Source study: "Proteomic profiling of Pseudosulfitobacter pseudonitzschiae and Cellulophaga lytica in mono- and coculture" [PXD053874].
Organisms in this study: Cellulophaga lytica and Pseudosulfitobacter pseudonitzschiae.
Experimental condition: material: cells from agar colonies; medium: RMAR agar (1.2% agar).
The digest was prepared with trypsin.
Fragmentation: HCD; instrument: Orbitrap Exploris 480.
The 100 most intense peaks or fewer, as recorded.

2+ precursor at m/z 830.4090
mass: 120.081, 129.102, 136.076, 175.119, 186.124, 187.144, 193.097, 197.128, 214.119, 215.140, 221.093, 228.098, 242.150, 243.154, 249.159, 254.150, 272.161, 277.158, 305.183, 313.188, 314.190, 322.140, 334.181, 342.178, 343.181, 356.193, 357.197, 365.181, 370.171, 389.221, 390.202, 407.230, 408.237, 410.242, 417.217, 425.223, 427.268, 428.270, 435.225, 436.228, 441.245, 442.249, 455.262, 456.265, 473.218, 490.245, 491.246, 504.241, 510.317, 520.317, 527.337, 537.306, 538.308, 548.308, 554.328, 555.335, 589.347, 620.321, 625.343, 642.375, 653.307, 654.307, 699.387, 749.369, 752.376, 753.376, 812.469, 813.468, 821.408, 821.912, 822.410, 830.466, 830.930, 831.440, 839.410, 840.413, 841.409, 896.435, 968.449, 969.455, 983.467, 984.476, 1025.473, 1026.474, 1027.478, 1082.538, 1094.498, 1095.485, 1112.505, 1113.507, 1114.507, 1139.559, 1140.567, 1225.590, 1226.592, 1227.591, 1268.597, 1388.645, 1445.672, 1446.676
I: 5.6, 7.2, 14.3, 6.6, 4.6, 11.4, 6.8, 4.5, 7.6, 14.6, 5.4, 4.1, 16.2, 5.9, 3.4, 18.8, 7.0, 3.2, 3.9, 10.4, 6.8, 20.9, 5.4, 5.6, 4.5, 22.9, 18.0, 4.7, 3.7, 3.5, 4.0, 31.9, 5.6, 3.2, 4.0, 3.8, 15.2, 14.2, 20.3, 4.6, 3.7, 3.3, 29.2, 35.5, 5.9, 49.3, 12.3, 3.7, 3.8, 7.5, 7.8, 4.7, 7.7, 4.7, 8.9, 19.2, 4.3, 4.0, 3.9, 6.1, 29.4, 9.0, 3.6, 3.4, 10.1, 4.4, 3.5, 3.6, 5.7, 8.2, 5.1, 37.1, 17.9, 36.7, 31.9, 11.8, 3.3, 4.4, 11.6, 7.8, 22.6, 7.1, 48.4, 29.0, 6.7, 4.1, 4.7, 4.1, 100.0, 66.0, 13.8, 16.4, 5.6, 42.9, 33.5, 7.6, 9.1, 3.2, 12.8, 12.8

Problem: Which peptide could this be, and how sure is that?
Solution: LTGYLSGESVYPSMR
Est. probability: 0.99

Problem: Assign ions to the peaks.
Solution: y(10) at 1112.505, y(10) 13C at 1113.507, y(4) at 490.245, y(9) at 1025.473, y(11) at 1225.590, y(11) 13C at 1226.592, a(4) at 407.230, y(7) at 839.410, y(5) at 653.307, y(9) 13C at 1026.474, internal TGY at 322.140, b(4) at 435.225, b(3)-18 at 254.150, b(2) at 215.140, immonium Y at 136.076, y(10) 13C2 at 1114.507, y(13) at 1445.672, y(13) 13C at 1446.676, y(4) 13C at 491.246, y(7) 13C at 840.413, y(8) at 968.449, a(2) at 187.144, y(6) at 752.376, y(5) 13C at 654.307, y(8) 13C at 969.455, y(11) 13C2 at 1227.591, a(5) at 520.317, b(3) at 272.161, internal GY-28 at 193.097, y(9) 13C2 at 1027.478, y(1) at 175.119, y(4)-17 at 473.218, b(8) at 821.408, a(4) 13C at 408.237, internal GY at 221.093, b(8) 13C at 822.410, y(10)-18 at 1094.498, b(5) at 548.308, b(4) 13C at 436.228, b(2)-18 at 197.128, y(6) 13C at 753.376, y(10)-17 at 1095.485, b(4)-18 at 417.217, y(7) 13C2 at 841.409, y(12) at 1388.645

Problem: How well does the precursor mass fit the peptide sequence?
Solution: Error +3.6 ppm vs. calculated m/z 830.4060.

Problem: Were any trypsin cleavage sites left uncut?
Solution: None.